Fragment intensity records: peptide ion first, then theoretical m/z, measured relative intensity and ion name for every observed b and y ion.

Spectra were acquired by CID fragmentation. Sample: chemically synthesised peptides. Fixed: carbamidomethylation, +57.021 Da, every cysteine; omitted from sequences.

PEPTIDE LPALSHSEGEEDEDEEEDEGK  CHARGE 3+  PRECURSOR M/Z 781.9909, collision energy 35
<peaks>
282.1812 [4] b3
310.1818 [1] b6 2+
333.1768 [9] y3
353.6481 [1] y6 2+
353.6978 [1] b7 2+
395.2653 [5] b4
418.1694 [4] y7 2+
418.2191 [4] b8 2+
446.7298 [1] b9 2+
448.2038 [17] y4
475.6829 [2] y8 2+
482.2973 [2] b5
511.2511 [19] b10 2+
575.7724 [49] b11 2+
577.2464 [63] y5
597.7177 [15] y10 2+
619.3562 [9] b6
633.2858 [74] b12 2+
662.2390 [10] y11 2+
697.8071 [75] b13 2+
706.2890 [62] y6
706.3882 [62] b7
726.7603 [4] y12 2+
755.2710 [87] y13 2+
755.3206 [87] b14 2+
819.7923 [27] y14 2+
819.8419 [27] b15 2+
835.3316 [64] y7
835.4308 [64] b8
863.3083 [10] y15 2+
884.3632 [37] b16 2+
892.4523 [13] b9
931.8378 [3] y16 2+
948.8845 [40] b17 2+
950.3585 [100] y8
975.3538 [21] y17 2+
1006.3980 [32] b18 2+
1021.4949 [32] b10
1031.8958 [16] y18 2+
1067.4143 [87] y19 2+
1070.9193 [45] b19 2+
1079.4011 [31] y9
1099.4301 [8] b20 2+
1115.9408 [31] y20 2+
1150.5375 [19] b11
1194.4281 [35] y10
1265.5645 [9] b12
1323.4707 [10] y11
1394.6071 [5] b13
1509.5347 [7] y13
1509.6340 [7] b14
1638.5773 [1] y14
1638.6765 [1] b15
1725.6094 [1] y15
1767.7191 [1] b16
1896.7617 [1] b17
</peaks>

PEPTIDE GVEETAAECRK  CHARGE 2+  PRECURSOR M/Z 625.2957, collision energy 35
<peaks>
286.1397 [5] b3
303.2139 [5] y2
332.1658 [2] y5 2+
367.6843 [4] y6 2+
415.1823 [5] b4
418.2082 [16] y7 2+
463.2446 [44] y3
482.7295 [38] y8 2+
516.2300 [11] b5
547.2507 [100] y9 2+
552.2429 [3] b10 2+
587.2672 [10] b6
592.2872 [41] y4
596.7850 [7] y10 2+
658.3043 [5] b7
663.3243 [75] y5
734.3614 [69] y6
787.3469 [8] b8
835.4091 [69] y7
947.3775 [8] b9
964.4517 [26] y8
1093.4943 [18] y9
1103.4786 [12] b10
</peaks>

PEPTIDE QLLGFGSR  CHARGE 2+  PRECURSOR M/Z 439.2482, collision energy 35
<peaks>
175.1190 [2] y1
233.6241 [2] y4 2+
242.1499 [9] b2
262.1348 [4] y5 2+
262.1510 [4] y2
319.1725 [100] y3
355.2340 [7] b3
375.2189 [1] y7 2+
412.2554 [1] b4
466.2408 [16] y4
523.2623 [42] y5
559.3239 [2] b5
616.3453 [3] b6
636.3464 [24] y6
703.3774 [1] b7
749.4304 [1] y7
</peaks>